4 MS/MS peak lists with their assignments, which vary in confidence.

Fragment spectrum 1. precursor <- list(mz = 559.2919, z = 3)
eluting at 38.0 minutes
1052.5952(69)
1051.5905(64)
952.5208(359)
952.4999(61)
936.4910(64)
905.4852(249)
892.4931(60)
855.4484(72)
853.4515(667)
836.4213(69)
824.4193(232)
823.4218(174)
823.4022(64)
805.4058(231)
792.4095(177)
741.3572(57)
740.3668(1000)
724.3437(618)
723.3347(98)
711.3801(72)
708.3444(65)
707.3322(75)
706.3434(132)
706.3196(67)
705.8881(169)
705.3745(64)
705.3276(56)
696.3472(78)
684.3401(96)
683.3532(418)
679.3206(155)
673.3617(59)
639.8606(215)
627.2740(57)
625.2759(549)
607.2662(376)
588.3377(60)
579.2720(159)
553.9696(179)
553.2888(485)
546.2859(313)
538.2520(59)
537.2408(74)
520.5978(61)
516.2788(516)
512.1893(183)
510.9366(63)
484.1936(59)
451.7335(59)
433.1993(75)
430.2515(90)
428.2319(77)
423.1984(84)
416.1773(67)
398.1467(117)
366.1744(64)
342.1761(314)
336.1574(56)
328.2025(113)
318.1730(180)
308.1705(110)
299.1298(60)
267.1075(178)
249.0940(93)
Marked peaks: 249.09 b2-H2O, 267.11 b2, 308.17 internal-IGH, 318.17 y3, 342.18 y6++, 366.17 internal-HID, 398.15 b3, 416.18 y4-NH3, 423.20 internal-GHID, 433.20 y4, 484.19 a4, 512.19 b4, 516.28 y14+++, 546.29 y5, 553.29 precursor-H2O+++, 607.27 b5-H2O, 625.28 b5, 639.86 y12++, 683.35 y6, 696.35 a6, 705.37 y13++, 706.34 b6-H2O, 723.33 y7-NH3, 724.34 b6, 740.37 y7, 805.41 b7-H2O, 823.42 b7, 836.42 y8-NH3, 853.45 y8, 936.49 b8, 952.52 y9, 1051.59 y10, 1052.60 y10 iso1
Top candidate: EHMNLVVIGHIDNGK (99%)
Modified residues: none; Theoretical neutral mass: 1674.8512 Da

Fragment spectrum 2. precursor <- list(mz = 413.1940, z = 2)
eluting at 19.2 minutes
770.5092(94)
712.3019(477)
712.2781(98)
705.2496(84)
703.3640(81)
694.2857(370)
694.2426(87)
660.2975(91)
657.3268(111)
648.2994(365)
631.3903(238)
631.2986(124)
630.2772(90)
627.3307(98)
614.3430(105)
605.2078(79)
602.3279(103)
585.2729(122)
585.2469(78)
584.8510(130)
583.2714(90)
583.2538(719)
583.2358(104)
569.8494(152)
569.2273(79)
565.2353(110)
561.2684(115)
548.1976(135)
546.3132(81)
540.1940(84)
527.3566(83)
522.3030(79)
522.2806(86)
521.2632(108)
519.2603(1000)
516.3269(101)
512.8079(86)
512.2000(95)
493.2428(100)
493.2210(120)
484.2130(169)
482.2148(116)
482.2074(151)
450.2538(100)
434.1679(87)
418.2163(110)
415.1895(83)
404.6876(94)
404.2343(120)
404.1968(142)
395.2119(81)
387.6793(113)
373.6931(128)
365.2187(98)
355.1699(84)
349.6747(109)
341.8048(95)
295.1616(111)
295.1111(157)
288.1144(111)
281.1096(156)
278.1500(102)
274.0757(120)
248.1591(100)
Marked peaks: 278.15 y2, 404.20 precursor-H2O++, 404.69 precursor-NH3++, 482.21 y4, 519.26 y5-CH4SO, 583.25 y5, 648.30 y6-CH4SO, 694.29 y6-H2O, 712.30 y6
Top candidate: IETGM[Oxidation]MK (70%) / IETGMM[Oxidation]K (25%)

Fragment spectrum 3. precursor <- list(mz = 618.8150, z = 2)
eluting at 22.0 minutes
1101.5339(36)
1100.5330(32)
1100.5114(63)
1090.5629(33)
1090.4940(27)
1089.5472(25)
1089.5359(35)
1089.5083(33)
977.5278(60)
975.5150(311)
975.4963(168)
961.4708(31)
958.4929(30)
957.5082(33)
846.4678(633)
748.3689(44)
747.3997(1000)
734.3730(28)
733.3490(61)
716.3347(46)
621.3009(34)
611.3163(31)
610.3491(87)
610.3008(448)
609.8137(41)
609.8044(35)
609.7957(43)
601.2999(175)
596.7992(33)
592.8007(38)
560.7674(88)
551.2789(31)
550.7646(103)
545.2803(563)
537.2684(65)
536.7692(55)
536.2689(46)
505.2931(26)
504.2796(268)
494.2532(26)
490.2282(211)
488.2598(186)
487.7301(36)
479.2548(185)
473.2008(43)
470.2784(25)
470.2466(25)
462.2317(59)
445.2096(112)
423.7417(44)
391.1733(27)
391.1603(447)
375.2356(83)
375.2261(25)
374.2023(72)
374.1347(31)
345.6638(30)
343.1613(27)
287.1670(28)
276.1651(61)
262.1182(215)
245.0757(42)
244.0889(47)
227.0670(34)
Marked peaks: 227.07 internal-DE-H2O, 245.08 internal-DE, 262.12 b2, 276.17 y2, 343.16 internal-NEV, 374.13 b3-NH3, 374.20 y6++, 375.24 y3, 391.16 b3, 423.74 y7++, 462.23 a4, 473.20 b4-NH3, 479.25 y8-H2O++, 488.26 y8++, 490.23 b4, 504.28 y4, 536.27 y9-H2O++, 536.77 y9-NH3++, 537.27 y9-NH3++ iso1, 545.28 y9++, 601.30 b5-NH3, 609.81 precursor-H2O++, 610.30 precursor-NH3++, 716.33 b6-NH3, 733.35 b6, 747.40 y6, 846.47 y7, 957.51 y8-H2O, 958.49 y8-NH3, 961.47 b8, 975.52 y8, 1089.55 y9
Top candidate: FNEVKDEVTR (99%)
Modified residues: none; Theoretical neutral mass: 1235.6146 Da

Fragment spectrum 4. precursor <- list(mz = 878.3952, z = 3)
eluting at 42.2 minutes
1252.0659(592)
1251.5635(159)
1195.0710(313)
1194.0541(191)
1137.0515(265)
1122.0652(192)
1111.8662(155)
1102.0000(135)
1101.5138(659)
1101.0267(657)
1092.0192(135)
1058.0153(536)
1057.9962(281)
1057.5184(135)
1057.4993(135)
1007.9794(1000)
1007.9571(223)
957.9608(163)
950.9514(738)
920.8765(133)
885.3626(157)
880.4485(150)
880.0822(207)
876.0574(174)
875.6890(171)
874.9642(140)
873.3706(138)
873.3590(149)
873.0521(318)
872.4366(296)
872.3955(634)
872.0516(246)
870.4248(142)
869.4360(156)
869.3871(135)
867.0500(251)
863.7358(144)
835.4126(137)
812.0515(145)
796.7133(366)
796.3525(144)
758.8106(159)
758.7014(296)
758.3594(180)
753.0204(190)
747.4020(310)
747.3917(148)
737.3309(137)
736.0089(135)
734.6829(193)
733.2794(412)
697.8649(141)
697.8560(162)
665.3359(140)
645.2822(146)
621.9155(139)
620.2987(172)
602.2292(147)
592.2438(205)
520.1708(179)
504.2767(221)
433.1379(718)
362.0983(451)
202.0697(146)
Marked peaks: 362.10 b3, 433.14 b4, 504.28 y4, 520.17 b5, 733.28 b7, 747.40 y6, 869.44 y14++, 872.40 precursor-H2O+++, 885.36 b15-H2O++, 950.95 y15++, 1007.96 b17++, 1007.98 y16++, 1057.52 y17++, 1092.02 y18-H2O++, 1101.03 y18++, 1194.05 y20++, 1251.56 y21++
Top candidate: MDDASVNYSEERFNEVKDEVTR (99%)
Modified residues: none; Theoretical neutral mass: 2632.1711 Da

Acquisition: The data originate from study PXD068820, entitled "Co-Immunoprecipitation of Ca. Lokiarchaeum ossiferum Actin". In terms of species, the sample is from Candidatus Lokiarchaeum ossiferum. The study asks which proteins interact with the archaeal actin homologue (Lokiactin) in the Asgard archaeon Candidatus Lokiarchaeum ossiferum, as part of work on actin-dependent protrusion dynamics and crawling motility. Formaldehyde-crosslinked enrichment cultures were lysed, and Lokiactin complexes were immunoprecipitated with an anti-Lokiactin antibody, with IgG beads as the negative control, in replicate pull-downs. Recorded for this sample: material: formaldehyde-crosslinked cell lysate; treatment: anti-Lokiactin antibody pull-down; extract: immunoprecipitation, on-bead digest. The peptides result from digestion with trypsin. Mass spectrometer used: timsTOF HT.